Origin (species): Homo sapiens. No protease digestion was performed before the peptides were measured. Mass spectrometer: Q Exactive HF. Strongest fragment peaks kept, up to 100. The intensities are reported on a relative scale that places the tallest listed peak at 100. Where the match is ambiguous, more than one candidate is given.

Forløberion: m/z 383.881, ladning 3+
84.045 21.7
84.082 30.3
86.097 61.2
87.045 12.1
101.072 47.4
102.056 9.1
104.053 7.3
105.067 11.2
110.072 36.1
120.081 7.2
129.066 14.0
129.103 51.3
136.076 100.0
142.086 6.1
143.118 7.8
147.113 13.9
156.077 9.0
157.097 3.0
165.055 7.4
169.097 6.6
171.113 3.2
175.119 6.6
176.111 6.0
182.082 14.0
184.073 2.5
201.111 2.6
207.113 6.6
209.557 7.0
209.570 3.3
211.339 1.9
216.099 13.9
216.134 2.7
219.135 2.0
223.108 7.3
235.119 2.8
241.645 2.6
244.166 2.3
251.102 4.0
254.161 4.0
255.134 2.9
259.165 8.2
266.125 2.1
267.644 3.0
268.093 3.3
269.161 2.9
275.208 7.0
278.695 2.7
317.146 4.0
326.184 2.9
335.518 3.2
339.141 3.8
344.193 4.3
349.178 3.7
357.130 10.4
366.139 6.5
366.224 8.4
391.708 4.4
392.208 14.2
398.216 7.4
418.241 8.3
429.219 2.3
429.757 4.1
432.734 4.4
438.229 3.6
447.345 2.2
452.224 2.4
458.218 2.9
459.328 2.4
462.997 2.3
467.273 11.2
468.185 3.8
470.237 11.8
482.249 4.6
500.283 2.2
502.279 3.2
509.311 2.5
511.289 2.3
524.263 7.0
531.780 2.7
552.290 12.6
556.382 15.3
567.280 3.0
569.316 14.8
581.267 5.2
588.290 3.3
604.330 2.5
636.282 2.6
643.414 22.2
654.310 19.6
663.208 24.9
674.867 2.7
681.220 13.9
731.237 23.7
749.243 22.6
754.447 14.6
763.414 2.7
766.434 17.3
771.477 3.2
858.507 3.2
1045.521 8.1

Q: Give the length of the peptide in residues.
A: Residues: 11.

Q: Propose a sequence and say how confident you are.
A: GAYSQSPAIKK 99%

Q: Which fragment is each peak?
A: 136.076: immonium Y; 86.097: immonium L/I; 129.103: y1-H2O; 101.072: a2; 84.082: immonium K-NH3; 643.414: y6; 84.045: immonium Q-NH3; 556.382: y5; 754.447: y7-NH3; 129.066: b2; 147.113: y1; 275.208: y2; 429.757: y8²⁺; 502.279: y9-H2O²⁺; 858.507: y8; 771.477: y7; 278.695: y5²⁺; 459.328: y4; 511.289: y9²⁺

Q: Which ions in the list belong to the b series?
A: b2.